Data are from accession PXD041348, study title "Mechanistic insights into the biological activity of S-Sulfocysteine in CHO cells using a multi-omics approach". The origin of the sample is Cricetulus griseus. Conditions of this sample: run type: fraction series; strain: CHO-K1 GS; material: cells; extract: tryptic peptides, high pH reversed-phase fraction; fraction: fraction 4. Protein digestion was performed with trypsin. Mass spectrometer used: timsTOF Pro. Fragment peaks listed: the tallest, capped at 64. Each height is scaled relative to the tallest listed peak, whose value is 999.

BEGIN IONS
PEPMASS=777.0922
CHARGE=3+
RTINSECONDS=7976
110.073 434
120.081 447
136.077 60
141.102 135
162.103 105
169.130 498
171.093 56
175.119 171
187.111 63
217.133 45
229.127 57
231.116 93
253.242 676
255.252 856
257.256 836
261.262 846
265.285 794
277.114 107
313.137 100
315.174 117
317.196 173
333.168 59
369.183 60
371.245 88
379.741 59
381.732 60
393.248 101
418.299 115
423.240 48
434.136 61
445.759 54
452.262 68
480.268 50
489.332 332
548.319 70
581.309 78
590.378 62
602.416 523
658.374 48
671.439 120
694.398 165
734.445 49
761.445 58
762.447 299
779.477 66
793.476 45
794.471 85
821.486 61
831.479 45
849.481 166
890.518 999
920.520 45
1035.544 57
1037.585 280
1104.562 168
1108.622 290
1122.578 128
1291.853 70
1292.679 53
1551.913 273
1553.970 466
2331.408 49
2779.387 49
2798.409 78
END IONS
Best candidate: [TMTpro]-LALC[Carbamidomethyl]SADSVAFPVLTHPAR
Conf.: very strong
Alternative assignments: none found
Mods: a TMTpro tag on the N-terminus and carbamidomethylation on C4
Theoretical neutral mass: 2328.2585 Da
Precursor error: -1.6 ppm
Share of listed intensity explained: 41%
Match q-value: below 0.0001
Neutral mass: 2328.255 Da
Stretches of unproven order: H16-A18
Peak identities: 175.119 = y1, 480.268 = y4, 581.309 = y5, 694.398 = y6, 793.476 = y7, 890.518 = y8, 445.759 = y8^2, 1037.585 = y9, 1108.622 = y10, 418.299 = b1, 489.332 = b2, 602.416 = b3, 762.447 = b4, 849.481 = b5, 920.520 = b6, 1035.544 = b7, 1122.578 = b8, 1292.679 = b10, 229.127 = y2-17, 831.479 = b5-18, 1104.562 = b8-18, 821.486 = a5, 434.136 = C[Carbamidomethyl]SAD internal, 548.319 = PVLTH internal, 110.073 = imm. H, 120.081 = imm. F